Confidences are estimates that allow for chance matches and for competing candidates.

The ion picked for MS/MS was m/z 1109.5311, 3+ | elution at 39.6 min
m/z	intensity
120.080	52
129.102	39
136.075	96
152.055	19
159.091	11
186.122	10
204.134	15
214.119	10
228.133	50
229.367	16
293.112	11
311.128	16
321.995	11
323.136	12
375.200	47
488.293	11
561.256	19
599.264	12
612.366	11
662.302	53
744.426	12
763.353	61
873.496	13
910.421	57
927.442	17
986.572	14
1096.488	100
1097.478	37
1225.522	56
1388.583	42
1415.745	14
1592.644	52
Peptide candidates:
1. LNFLGKAEINDSLYGVGFYEGEFTTNDQGK (confident)
Mods: none; Chemical formula: C150H220N36O50; Bond coverage: 15 of 29; Species: Vibrio cholerae
Fragment matches: y(10) 1096.488, immonium Y 136.075, y(7) 763.353, y(8) 910.421, y(11) 1225.522, y(6) 662.302, immonium F 120.080, b(2) 228.133, b(3) 375.200, y(12) 1388.583, y(1)-H2O 129.102, y(5) 561.256, y(2) 204.134, b(9) 986.572, b(13) 1415.745, b(8) 873.496, b(7) 744.426, b(4) 488.293, int(YE) 293.112, int(GVG) 214.119, y(2)-H2O 186.122

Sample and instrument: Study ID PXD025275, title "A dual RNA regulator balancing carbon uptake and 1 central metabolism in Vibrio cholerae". The sample originates from Vibrio cholerae O1 biovar El Tor str. N16961. Sample details: material: cell lysate immunoprecipitate; genotype: wild type with empty vector control; treatment: anti-FLAG pull-down; medium: LB; time: mid-log phase. Protease for the digest: trypsin. Instrument: Q Exactive Plus, HCD.